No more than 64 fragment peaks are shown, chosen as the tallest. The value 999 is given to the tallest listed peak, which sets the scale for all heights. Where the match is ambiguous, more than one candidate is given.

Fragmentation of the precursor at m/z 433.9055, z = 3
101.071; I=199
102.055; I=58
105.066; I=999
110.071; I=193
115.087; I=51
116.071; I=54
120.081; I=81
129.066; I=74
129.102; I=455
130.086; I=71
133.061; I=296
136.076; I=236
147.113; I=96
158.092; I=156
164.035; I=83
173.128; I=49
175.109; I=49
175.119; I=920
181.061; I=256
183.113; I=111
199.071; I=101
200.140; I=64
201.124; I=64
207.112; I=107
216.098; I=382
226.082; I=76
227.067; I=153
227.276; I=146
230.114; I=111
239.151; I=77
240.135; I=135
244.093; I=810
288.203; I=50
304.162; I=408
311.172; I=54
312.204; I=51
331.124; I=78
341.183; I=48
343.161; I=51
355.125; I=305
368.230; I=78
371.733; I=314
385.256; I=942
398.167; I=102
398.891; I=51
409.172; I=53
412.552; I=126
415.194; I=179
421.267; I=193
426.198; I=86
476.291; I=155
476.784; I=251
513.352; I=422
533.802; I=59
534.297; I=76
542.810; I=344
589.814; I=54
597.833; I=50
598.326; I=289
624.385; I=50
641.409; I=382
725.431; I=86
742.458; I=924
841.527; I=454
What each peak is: {"175.119": "y1 +R", "288.203": "y2 +L", "385.256": "y3 +P", "513.352": "y4 +K", "641.409": "y5 +Q", "742.458": "y6 +T", "371.733": "y6²⁺", "841.527": "y7 +V", "421.267": "y7²⁺", "542.810": "y9²⁺ +DQ", "216.098": "b2 +SQ", "331.124": "b3 +D", "158.092": "y1-NH3", "368.230": "y3-NH3", "624.385": "y5-NH3", "725.431": "y6-NH3", "476.291": "y8-H2O²⁺", "476.784": "y8-NH3²⁺", "533.802": "y9-H2O²⁺", "534.297": "y9-NH3²⁺", "597.833": "y10-H2O²⁺", "598.326": "y10-NH3²⁺", "199.071": "b2-NH3", "173.128": "int. VT-CO", "183.113": "int. VT-H2O", "201.124": "int. VT", "230.114": "int. TQ", "244.093": "int. QD", "343.161": "int. DQV", "101.071": "imm(Q)"}
Top hit: SQDQVTQKPLR (almost certain)
Mods: none
Molecular formula: C54H94N18O19
Calculated monoisotopic mass: 1298.6943 Da
Mass error: +0.3 ppm
Explained intensity: 60%
Backbone bonds with an ion: 9 of 10
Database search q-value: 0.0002
Order not fixed by the main ion series: S1-Q2

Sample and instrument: Enzyme: trypsin. The technique used to fragment the peptides was HCD.